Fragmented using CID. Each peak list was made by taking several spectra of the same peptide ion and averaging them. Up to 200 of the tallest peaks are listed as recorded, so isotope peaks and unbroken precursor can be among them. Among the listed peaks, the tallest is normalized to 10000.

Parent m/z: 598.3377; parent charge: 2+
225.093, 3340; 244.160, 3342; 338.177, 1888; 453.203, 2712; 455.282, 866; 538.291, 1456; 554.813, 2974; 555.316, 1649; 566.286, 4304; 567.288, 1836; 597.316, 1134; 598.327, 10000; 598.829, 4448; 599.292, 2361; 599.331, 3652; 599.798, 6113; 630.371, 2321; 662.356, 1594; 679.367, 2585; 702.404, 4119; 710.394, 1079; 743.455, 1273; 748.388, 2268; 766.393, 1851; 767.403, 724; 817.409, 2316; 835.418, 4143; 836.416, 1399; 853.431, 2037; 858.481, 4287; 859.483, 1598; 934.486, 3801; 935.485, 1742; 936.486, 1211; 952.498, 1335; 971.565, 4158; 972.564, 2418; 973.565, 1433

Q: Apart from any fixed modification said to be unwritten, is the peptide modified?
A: No modifications to list.

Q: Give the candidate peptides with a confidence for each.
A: SHIDILSSVPK (very high, 99%)

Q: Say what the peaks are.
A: b(2) 225.093, y(2) 244.160, b(3) 338.177, b(4) 453.203, int(IDIL) 455.282, a(5) 538.291, y(10)^2 554.813, y(10)^2 M+1 555.316, b(5) 566.286, b(5) M+1 567.288, prec^2 598.327, prec^2 M+1 598.829, prec^2 M+2 599.331, y(6) 630.371, b(6) 679.367, y(7) 743.455, b(7)-18 748.388, b(7) 766.393, b(7) M+1 767.403, b(8)-18 835.418, b(8)-18 M+1 836.416, b(8) 853.431, y(8) 858.481, y(8) M+1 859.483, b(9)-18 934.486, b(9)-18 M+1 935.485, b(9)-18 M+2 936.486, b(9) 952.498, y(9) 971.565, y(9) M+1 972.564, y(9) M+2 973.565

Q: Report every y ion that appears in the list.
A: y2, y6, y7, y8, y9 and y10.

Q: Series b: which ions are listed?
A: b2, b3, b4, b5, b6, b7, b8 and b9.

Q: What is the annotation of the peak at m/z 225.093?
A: That's b(2) at m/z 225.093, in other words the first 2 residues (SH), charge 1+.